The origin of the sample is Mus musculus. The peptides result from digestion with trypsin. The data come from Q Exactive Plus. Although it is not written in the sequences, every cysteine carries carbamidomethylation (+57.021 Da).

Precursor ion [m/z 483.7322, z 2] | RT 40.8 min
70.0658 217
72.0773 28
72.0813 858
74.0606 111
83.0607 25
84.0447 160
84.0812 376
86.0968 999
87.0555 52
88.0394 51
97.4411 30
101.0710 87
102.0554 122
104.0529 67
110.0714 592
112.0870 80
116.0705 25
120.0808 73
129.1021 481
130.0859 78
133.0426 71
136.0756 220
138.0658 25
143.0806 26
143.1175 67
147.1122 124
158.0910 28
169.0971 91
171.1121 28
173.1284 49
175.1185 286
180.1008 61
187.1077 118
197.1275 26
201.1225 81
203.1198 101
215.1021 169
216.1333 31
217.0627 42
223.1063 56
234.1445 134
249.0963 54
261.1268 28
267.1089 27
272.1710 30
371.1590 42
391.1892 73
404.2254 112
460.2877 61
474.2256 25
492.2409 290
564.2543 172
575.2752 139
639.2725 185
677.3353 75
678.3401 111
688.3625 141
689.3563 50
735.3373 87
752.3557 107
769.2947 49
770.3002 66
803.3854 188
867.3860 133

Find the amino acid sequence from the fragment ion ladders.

Precursor m/z 483.7322, charge 2+, neutral mass 965.450 Da.

y ions read from the C-terminal end; the starting point is water plus a proton (19.018):
y1 175.1185: +156.1007 = R
y3 391.1892: +216.0707 = possibly D + T, or E + S (order not shown)
y4 492.2409: +101.0517 = T
y5 639.2725: +147.0316 = M(+15.99)
y6 752.3557: +113.0832 = L/I
y7 867.3860: +115.0303 = D
From the end of the y ladder to the whole peptide (MH+): 99.07 = V

The steps fix VDLM[+15.9949]T{216.0707}R, where a mass stands for residues that they leave open. Each L may be isoleucine.

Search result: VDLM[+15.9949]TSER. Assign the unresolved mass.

SE accounts for the 216.0707 gap (calc. 216.075).
Calculated mass 965.449 Da; observed 965.450 Da.

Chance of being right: 99%
Peak assignments:
immonium V	72.08
immonium T	74.06
immonium E-H2O	84.04
immonium L/I	86.10
immonium D	88.04
immonium E	102.06
immonium M	104.05
immonium R-NH3	112.09
y1-NH3	158.09
y1	175.12
a2	187.11
b2	215.10
y3	391.19
y4-H2O	474.23
y4	492.24
y5-CH4SO	575.28
y5	639.27
y6-CH4SO	688.36
y6-NH3	735.34
y6	752.36
y7-CH4SO	803.39
y7	867.39